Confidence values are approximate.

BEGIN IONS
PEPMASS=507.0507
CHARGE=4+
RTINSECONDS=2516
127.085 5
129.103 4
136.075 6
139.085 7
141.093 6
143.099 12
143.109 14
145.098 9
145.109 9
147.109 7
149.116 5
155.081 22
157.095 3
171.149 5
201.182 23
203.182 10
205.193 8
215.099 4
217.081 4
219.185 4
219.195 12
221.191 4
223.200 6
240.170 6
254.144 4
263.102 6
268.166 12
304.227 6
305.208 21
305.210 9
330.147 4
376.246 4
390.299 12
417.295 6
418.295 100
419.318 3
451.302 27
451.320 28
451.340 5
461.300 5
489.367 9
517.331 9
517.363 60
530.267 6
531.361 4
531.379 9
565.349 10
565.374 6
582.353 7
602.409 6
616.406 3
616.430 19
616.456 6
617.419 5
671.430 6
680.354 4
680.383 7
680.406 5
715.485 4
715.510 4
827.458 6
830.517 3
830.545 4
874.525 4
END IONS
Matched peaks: 451.320 = y(1) +K(+304.21) | 680.383 = y(3) +DN | 827.458 = y(4) +F | 418.295 = b(1) +(+304.21)-L | 517.363 = b(2) +V | 616.430 = b(3) +V | 715.510 = b(4) +V | 830.517 = b(5) +D | 390.299 = a(1) | 489.367 = a(2) | 268.166 = int. PGL | 305.210 = intact tag
Proposed peptides:
#1 (+304.21)-LVVVDTPGLFDNK(+304.21) [99%]
Formula: C79[13C]14H153N21[15N]2O26
Monoisotopic mass: 2024.1768 Da
Precursor error: -1.5 ppm
Matched intensity: 41%
Bond coverage: 8 of 12
From protein: AIG1-type G domain-containing protein (LOC123384086, A0ABI8AAZ2)
Protein positions: 71-83
Neutral mass: 2024.174 Da

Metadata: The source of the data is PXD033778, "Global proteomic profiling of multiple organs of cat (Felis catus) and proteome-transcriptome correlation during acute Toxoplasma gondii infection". The sample analysed here came from Felis catus. Conditions of this sample: time: 7 days post-infection. The protease used was trypsin. The mass spectrometer used for acquisition was TripleTOF 5600.